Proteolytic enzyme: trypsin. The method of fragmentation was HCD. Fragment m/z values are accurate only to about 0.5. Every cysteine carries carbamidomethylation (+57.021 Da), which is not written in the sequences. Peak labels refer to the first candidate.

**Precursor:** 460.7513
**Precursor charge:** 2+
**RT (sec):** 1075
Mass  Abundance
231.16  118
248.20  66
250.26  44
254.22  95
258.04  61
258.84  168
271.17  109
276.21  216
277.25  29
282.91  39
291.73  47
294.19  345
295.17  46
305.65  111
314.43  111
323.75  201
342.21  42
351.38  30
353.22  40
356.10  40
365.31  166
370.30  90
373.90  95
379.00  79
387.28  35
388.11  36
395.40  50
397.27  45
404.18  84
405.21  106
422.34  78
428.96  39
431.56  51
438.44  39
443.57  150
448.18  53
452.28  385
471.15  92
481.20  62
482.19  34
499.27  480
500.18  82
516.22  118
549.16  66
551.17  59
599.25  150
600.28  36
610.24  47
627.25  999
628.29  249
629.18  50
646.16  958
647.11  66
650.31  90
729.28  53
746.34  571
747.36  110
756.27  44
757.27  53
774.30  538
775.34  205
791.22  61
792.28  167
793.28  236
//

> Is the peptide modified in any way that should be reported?
None.

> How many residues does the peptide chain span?
8 residues.

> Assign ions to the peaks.
y_2 +FK at 294.19; y_3 +Q at 422.34; y_5 +VE at 650.31; b_3 +GGR at 271.17; b_4 +V at 370.30; b_5 +E at 499.27; b_6 +Q at 627.25; b_7 +F at 774.30; y_3-H2O at 404.18; y_3-NH3 at 405.21; b_3-NH3 at 254.22; b_4-NH3 at 353.22; b_5-H2O at 481.20; b_6-NH3 at 610.24; b_7-NH3 at 757.27; a_4 at 342.21; y_2-H2O or y_4 2+ at 276.21; b_5 isotope at 500.18; b_6 isotope at 628.29; b_7 isotope at 775.34

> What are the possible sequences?
GGRVEQFK (prob. 0.99)